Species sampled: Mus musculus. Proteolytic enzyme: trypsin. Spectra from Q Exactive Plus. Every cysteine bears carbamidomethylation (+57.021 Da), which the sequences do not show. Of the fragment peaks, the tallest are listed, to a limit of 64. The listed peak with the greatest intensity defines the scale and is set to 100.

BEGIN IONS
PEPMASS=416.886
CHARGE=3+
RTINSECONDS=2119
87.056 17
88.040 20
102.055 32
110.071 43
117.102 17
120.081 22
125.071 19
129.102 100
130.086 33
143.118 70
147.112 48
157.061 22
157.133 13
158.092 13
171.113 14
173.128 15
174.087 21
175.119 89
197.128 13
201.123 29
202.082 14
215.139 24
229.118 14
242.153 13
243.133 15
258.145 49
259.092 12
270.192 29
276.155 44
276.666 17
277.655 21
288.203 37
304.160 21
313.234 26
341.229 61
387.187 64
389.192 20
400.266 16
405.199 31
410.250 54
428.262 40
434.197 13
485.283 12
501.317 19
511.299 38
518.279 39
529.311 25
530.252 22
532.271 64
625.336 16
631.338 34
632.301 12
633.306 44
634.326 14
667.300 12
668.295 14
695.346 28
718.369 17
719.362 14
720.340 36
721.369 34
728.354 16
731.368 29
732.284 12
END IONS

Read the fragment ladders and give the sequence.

Since the precursor at m/z 416.886 has charge 3+, its neutral mass is 1247.636 Da.

We read the y series from the C-terminus, starting from water plus a proton (19.018):
y1 147.112: +128.094 = K
y2 276.155: +129.043 = E
y3 405.199: +129.044 = E
y4 518.279: +113.080 = L/I
y5 633.306: +115.027 = D
y6 720.340: +87.034 = S
MH+ minus the last y ion: 528.30 = an unassigned stretch

b ladder, read from the N-terminal end, beginning with a proton (1.007):
b2 270.192: +269.185 = a gap (could be L/I + R, in either order)
b3 341.229: +71.037 = A
b4 428.262: +87.033 = S
b5 529.311: +101.049 = T
b7 731.368: +202.057 = a gap (could be D + S, in either order)

That gives [269.185 Da]ASTSDLEEK; these steps do not settle the rest. I and L are not distinguished.

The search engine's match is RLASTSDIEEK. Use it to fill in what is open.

RL weighs 269.185, for the gap of 269.185.
Peptide mass: 1247.636 Da (calculated).

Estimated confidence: 99%
Assignments:
88.04,immonium D
102.06,immonium E
129.10,y1-H2O
130.09,y1-NH3
147.11,y1
258.15,y2-H2O
270.19,b2
276.16,y2
313.23,a3
341.23,b3
387.19,y3-H2O
400.27,a4
405.20,y3
410.25,b4-H2O
428.26,b4
501.32,a5
511.30,b5-H2O
518.28,y4
529.31,b5
633.31,y5
720.34,y6
731.37,b7